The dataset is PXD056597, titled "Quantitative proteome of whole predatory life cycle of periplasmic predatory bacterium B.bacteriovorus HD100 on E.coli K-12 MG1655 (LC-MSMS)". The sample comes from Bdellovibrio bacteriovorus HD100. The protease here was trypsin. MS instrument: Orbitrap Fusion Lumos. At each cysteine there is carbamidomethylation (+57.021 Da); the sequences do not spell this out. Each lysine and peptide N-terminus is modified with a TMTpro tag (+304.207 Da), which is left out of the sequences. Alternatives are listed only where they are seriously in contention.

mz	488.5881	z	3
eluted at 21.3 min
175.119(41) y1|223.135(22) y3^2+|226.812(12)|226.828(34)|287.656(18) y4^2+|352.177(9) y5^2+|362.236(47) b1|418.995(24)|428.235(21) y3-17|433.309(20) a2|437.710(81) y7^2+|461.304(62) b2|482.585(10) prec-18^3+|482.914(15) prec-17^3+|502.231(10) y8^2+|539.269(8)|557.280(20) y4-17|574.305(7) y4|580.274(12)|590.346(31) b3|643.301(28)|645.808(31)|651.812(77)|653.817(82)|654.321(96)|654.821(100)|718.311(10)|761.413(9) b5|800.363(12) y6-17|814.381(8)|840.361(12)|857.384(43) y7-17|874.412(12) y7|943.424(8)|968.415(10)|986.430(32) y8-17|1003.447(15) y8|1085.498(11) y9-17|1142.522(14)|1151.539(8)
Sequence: GVEGNEENRR
Certainty: 99%
Alternatives: none close
Modified residues: only the fixed ones
Monoisotopic mass: 1462.7449 Da
Share of listed intensity explained: 49%
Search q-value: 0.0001
Protein's organism: Bdellovibrio bacteriovorus
Neutral mass: 1462.742 Da
Residues the ladder does not order: G4-N5, N8-R9